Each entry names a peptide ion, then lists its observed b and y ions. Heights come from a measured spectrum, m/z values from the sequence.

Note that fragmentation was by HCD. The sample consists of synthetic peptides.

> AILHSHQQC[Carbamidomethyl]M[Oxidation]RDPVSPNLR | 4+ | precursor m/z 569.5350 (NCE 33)
175.119 38 y1
185.128 58 b2
250.153 36 y4++
288.203 4 y2
394.214 7 b7++
402.246 20 y3
435.271 4 b4
498.563 33 b12+++
499.299 93 y4
530.914 7 b13+++
563.936 20 b14+++
586.331 100 y5
600.811 4 y10++
614.290 24 y15+++
659.362 7 b6
659.976 71 y16+++
680.827 16 y11++
697.671 80 y17+++
735.365 7 y18+++
744.856 27 y12++
747.340 22 b12++
782.452 82 y7
787.421 7 b7
808.885 18 y13++
845.401 38 b14++
877.415 22 y14++
888.917 64 b15++
897.479 7 y8
920.931 40 y15++

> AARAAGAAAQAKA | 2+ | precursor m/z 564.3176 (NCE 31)
143.081 7 b2
218.150 32 y2
289.187 15 y3
356.198 4 b9++
420.228 16 b10++
441.257 5 b5
455.746 9 b11++
493.281 5 y11++
519.794 6 b12++
528.799 24 y12++
640.353 7 b8
687.378 2 y8
711.390 21 b9
839.448 59 b10
910.485 100 b11
985.554 2 y11

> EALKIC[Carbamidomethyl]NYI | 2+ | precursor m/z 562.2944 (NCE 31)
132.102 100 y1
201.087 32 b2
295.165 38 y2
555.350 20 b5
715.381 26 b6
810.418 20 y6
829.424 76 b7
923.502 24 y7

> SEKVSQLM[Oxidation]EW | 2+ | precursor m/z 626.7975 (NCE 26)
205.097 78 y1
217.082 25 b2
334.140 43 y2
345.177 22 b3
386.714 10 b7++
444.245 57 b4
460.231 22 b8++
481.175 64 y3
518.760 2 y8++
524.753 22 b9++
531.277 33 b5
583.282 2 y9++
594.259 35 y4
659.336 40 b6
722.318 10 y5
772.420 61 b7
809.350 17 y6
908.418 22 y7
919.455 80 b8
1036.513 30 y8
1048.498 100 b9

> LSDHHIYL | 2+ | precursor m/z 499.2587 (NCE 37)
132.102 12 y1
201.123 6 b2
295.165 23 y2
295.638 7 b5++
352.180 2 b6++
453.209 21 b4
545.308 5 y4
590.268 100 b5
682.367 3 y5
703.352 21 b6
797.394 2 y6
866.416 3 b7
884.426 4 y7

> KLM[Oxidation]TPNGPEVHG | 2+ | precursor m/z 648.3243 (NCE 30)
213.098 100 y2
242.186 7 b2
312.167 21 y3
379.697 1 b7++
389.222 11 b3
403.693 4 y8++
454.217 2 y9++
490.269 12 b4
492.745 4 b9++
527.735 2 y10++
538.262 7 y5
542.279 4 b10++
584.277 4 y11++
595.283 14 y6
610.808 36 b11++
701.365 5 b6
709.326 5 y7
758.387 5 b7
806.379 45 y8
907.427 17 y9
984.482 23 b9
1054.462 14 y10
1083.550 39 b10
1167.546 8 y11

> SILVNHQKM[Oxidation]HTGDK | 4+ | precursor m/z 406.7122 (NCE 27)
147.113 10 y1
201.123 24 b2
262.140 2 y2
279.138 3 y5++
319.161 5 y3
352.655 2 y6++
404.524 11 y10+++
420.209 11 y4
437.547 21 y11+++
475.242 100 y12+++
480.732 2 y8++
512.937 2 y13+++
549.261 15 y9++
557.268 9 y5
606.283 42 y10++
655.817 25 y11++
704.303 3 y6
712.359 2 y12++
832.398 2 y7
960.457 3 y8